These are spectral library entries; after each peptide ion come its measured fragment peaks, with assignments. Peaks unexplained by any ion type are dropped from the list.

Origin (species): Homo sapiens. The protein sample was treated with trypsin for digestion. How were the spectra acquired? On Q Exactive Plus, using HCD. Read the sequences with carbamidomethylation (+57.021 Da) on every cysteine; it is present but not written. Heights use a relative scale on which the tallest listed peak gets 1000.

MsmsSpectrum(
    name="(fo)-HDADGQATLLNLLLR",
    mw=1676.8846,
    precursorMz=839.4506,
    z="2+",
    mass_to_charge=[110.072, 166.061, 175.119, 253.094, 263.077, 281.088, 288.203, 324.130, 334.115, 352.125, 401.285, 439.158, 449.141, 467.152, 506.161, 524.174, 624.236, 628.413, 634.222, 652.232, 723.267, 741.495, 806.307, 830.444, 854.582, 955.628, 1026.667, 1154.730, 1211.749, 1326.774, 1397.810, 1512.845],
    ab=[644, 417, 314, 151, 122, 1000, 124, 116, 114, 343, 134, 102, 193, 532, 82, 202, 107, 158, 102, 348, 179, 291, 143, 296, 275, 462, 636, 164, 562, 388, 227, 108],
    ion=["immonium H", "b(1)", "y(1)", "a(2)", "b(2)-H2O", "b(2)", "y(2)", "a(3)", "b(3)-H2O", "b(3)", "y(3)", "a(4)", "b(4)-H2O", "b(4)", "b(5)-H2O", "b(5)", "a(6)", "y(5)", "b(6)-H2O", "b(6)", "b(7)", "y(6)", "b(8)-H2O", "p-H2O²⁺", "y(7)", "y(8)", "y(9)", "y(10)", "y(11)", "y(12)", "y(13)", "y(14)"]
)
Estimated probability: 0.90